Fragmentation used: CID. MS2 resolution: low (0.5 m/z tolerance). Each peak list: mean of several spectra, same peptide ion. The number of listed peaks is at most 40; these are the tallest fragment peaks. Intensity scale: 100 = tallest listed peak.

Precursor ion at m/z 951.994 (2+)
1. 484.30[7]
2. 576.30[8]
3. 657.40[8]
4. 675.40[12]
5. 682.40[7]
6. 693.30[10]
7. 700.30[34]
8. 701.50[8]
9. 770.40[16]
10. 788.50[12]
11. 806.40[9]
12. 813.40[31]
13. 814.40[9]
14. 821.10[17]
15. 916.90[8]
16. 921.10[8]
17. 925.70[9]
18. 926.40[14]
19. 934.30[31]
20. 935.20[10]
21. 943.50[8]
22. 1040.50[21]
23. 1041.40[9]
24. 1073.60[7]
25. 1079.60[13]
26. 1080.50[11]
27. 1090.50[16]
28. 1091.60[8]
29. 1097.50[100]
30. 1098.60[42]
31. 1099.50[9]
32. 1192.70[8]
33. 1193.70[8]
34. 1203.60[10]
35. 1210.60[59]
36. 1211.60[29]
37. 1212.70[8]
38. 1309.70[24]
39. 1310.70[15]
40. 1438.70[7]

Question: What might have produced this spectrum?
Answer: VYTTEVIGNIISEEAHK
How sure: 0.99

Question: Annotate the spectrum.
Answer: 484.30 (y4), 700.30 (y6), 813.40 (y7), 926.40 (y8), 1040.50 (y9), 1097.50 (y10), 1210.60 (y11), 1309.70 (y12), 1438.70 (y13), 770.40 (y14^2), 821.10 (y15^2), 693.30 (b6), 806.40 (b7), 1090.50 (b10), 1203.60 (b11), 682.40 (y6-H2O), 1079.60 (y10-H2O), 576.30 (b5-H2O), 675.40 (b6-H2O), 788.50 (b7-H2O), 1073.60 (b10-NH3), 814.40 (y7 isotope), 1041.40 (y9 isotope), 1091.60 (b10 isotope), 1098.60 (y10 isotope), 1211.60 (y11 isotope), 1310.70 (y12 isotope)

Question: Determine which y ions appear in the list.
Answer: y4, y6, y7, y8, y9, y10, y11, y12, y13, y14 and y15.

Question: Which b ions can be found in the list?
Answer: b6, b7, b10 and b11.